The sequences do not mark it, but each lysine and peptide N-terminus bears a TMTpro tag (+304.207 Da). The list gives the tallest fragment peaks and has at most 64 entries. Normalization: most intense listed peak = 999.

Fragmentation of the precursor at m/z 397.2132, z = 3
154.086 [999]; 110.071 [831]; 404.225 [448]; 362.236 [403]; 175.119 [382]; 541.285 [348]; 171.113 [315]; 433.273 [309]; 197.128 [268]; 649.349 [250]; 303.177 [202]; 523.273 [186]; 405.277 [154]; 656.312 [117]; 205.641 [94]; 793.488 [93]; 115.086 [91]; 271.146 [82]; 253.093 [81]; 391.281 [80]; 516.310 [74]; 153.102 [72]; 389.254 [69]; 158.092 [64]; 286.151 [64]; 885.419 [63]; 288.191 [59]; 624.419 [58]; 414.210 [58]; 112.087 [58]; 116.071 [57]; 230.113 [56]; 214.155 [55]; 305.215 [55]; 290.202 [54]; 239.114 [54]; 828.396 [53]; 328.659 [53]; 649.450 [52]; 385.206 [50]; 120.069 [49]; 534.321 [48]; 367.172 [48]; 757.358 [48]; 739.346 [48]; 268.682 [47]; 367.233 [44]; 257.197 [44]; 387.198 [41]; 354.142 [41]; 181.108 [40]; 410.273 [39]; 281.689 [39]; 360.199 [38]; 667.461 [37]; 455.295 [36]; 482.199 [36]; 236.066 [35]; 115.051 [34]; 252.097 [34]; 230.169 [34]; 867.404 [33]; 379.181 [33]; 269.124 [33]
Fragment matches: y1 at 175.119, y2 at 303.177, y3 at 404.225, y4 at 541.285, y4^2 at 271.146, y5 at 656.312, y5^2 at 328.659, y6 at 757.358, y6^2 at 379.181, y7 at 828.396, b1 at 362.236, b2 at 433.273, b3 at 534.321, b4 at 649.349, y1-NH3 at 158.092, y2-NH3 at 286.151, y3-NH3 at 387.198, y4-H2O at 523.273, y6-H2O at 739.346, b3-H2O at 516.310, a2 at 405.277, internal-TQ at 230.113, internal-HT at 239.114, internal-DH at 253.093, internal-TDH at 354.142, internal-HTQ at 367.172, internal-DHTQ at 482.199, imm. H at 110.071, imm. R-NH3 at 112.087, whole tag at 305.215
Proposed peptides: {"GATDHTQR": "confident"}
Formula: C42[13C]7H81N15[15N]2O17; Calculated monoisotopic mass: 1188.6172 Da; Error: +0.5 ppm; Backbone bonds with an ion: 7 of 7; Protein's organism: Mus musculus; Measured neutral mass: 1188.618 Da

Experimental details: Species: Mus musculus. Sample conditions: strain: C57BL/6J; genotype: wild type; mixed in run: ages 6, 15, 24 and 30 months. The protease here was trypsin. Instrument: Orbitrap Fusion Lumos.